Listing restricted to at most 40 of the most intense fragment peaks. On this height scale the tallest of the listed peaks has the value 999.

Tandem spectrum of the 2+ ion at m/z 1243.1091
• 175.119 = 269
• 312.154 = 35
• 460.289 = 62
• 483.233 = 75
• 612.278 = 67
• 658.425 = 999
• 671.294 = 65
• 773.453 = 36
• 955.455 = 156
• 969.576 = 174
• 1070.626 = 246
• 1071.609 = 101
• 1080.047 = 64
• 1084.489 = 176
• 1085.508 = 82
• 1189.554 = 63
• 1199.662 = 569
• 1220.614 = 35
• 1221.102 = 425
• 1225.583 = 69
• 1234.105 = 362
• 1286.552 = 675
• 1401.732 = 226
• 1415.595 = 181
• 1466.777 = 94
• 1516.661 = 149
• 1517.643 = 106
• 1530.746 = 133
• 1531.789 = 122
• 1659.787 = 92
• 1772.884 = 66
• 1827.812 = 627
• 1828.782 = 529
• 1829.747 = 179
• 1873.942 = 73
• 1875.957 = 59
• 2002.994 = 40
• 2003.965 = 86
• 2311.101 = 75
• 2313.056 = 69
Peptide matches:
1) YYRETIEESDETPVDVVATLR - 0.99
Calculated monoisotopic mass: 2484.2020 Da | Cleavages seen: 14 of 20 | Neutral mass: 2484.204 Da
Peaks accounted for:
* 175.119 = y1
* 312.154 = int. PVD
* 460.289 = y4
* 483.233 = b3
* 612.278 = b4
* 658.425 = y6
* 773.453 = y7
* 955.455 = b7
* 969.576 = y9
* 1070.626 = y10
* 1080.047 = y19^2
* 1084.489 = b8
* 1199.662 = y11
* 1234.105 = parent-H2O^2
* 1286.552 = b10
* 1401.732 = y13
* 1415.595 = b11
* 1516.661 = b12
* 1530.746 = y14
* 1659.787 = y15
* 1772.884 = y16
* 1827.812 = b15
* 1873.942 = y17
* 2002.994 = y18
* 2311.101 = b20

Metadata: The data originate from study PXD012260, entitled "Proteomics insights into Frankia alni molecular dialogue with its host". The sample under study is from Frankia alni ACN14a. Experimental condition: strain: ACN14a. The proteins were cleaved with trypsin. Analysis was carried out on Q Exactive.